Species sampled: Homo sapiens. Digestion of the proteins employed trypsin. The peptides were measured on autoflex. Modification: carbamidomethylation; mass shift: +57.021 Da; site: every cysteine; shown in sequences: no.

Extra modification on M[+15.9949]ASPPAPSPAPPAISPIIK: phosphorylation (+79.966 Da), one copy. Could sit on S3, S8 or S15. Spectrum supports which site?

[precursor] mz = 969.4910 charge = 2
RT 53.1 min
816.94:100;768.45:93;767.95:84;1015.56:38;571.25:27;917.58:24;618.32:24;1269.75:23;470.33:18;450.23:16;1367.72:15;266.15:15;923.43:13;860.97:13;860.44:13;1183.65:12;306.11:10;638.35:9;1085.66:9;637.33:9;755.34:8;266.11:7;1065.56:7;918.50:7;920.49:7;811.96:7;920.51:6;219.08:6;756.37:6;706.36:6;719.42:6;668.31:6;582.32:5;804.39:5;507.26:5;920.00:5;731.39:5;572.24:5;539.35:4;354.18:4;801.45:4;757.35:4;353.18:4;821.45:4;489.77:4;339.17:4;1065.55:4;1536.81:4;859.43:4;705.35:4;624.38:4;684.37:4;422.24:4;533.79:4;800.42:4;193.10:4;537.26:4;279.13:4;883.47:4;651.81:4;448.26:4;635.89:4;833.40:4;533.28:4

The fragment evidence, b10 at 923.43, y9 at 1015.56 and y11 at 1183.65, agrees with S15 but not with S8. A fit to b6 at 571.25, y16²⁺ at 816.94 and y9 at 1015.56 is obtained with S15 and not with S3. With the modification at S15, the peptide reads M[+15.9949]ASPPAPSPAPPAIS[+79.9663]PIIK.

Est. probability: 99%
Fragment annotation: y16²⁺ at 816.94; y16-H3PO4²⁺ isotope at 768.45; y16-H3PO4²⁺ at 767.95; y9 at 1015.56; b6 at 571.25; y9-H3PO4 at 917.58; y13-H3PO4 at 1269.75; y4 at 470.33; int PPAPS at 450.23; y13 at 1367.72; int PPA at 266.15; b10 at 923.43; y11 at 1183.65; b3 at 306.11; y11-H3PO4 at 1085.66; y5 at 637.33; b8 at 755.34; y8 at 918.50; parent-H3PO4²⁺ at 920.51; b2 at 219.08; y15-H3PO4²⁺ at 719.42; b7 at 668.31; y5-H3PO4 at 539.35; int ASPP at 353.18; y7 at 821.45; b4-CH4SO at 339.17; b10-CH4SO at 859.43; y13²⁺ at 684.37